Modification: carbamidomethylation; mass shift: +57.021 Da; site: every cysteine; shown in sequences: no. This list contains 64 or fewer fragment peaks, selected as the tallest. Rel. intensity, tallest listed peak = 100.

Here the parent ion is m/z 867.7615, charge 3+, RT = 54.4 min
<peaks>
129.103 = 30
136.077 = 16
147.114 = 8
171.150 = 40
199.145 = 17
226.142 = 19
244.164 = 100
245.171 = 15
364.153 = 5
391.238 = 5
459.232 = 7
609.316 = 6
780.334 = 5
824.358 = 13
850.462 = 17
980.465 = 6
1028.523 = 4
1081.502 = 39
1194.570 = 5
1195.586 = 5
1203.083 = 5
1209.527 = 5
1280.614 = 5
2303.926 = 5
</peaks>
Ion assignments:
147.114,y1 +K
244.164,y2 +P
980.465,y8
1081.502,y9 +T
1194.570,y10 +I
199.145,b2 +VV
129.103,y1-H2O
171.150,a2
136.077,imm(Y)
Possible identities:
- VVYADKDMEIDKITYEELSDPK (fairly high, 90%)
Elemental formula: C115H181N25O41S
Precursor mass error: +2.3 ppm
Intensity explained: 69%
Bond coverage: 6 of 21
Source protein: Iron compound ABC transporter, periplasmic iron compound-binding protein, hypothetical (BruAb2_0530, Q578I6)
Residues: 126-147
Measured neutral mass: 2600.263 Da

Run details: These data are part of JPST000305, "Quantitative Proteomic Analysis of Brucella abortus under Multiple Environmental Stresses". Material from Brucella abortus was analysed. Sample conditions: strain: 104-M; material: cells. Digestion of the proteins employed trypsin. Spectra were acquired on Q Exactive.